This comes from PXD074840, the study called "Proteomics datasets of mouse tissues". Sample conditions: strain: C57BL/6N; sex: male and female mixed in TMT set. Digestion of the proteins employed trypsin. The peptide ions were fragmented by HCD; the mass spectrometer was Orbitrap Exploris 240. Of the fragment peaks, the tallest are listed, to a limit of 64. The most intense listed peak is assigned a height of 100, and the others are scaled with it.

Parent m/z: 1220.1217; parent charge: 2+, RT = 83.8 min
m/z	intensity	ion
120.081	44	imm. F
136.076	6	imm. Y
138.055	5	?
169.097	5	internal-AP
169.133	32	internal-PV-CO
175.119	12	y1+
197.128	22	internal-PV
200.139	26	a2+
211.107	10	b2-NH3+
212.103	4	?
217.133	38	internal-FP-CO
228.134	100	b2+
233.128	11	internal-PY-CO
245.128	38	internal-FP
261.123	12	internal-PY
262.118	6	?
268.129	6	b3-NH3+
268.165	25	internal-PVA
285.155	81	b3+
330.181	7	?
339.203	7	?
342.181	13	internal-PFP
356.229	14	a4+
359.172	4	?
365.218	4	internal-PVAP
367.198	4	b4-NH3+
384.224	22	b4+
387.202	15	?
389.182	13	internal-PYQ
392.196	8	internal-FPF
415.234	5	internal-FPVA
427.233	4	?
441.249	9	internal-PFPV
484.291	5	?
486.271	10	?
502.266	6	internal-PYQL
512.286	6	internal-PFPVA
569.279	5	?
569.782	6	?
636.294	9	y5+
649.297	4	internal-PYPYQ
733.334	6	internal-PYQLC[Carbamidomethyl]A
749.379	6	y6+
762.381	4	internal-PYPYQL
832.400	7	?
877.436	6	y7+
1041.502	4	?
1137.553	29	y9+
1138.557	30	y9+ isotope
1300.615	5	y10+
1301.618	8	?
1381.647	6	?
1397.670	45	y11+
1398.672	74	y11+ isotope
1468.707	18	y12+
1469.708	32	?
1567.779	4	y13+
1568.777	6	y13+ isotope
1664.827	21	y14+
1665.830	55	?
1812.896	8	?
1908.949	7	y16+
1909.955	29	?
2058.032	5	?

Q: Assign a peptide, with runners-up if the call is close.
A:
* NLGVFPFPVAPYPYQLC[Carbamidomethyl]AVMR | almost certain, 99%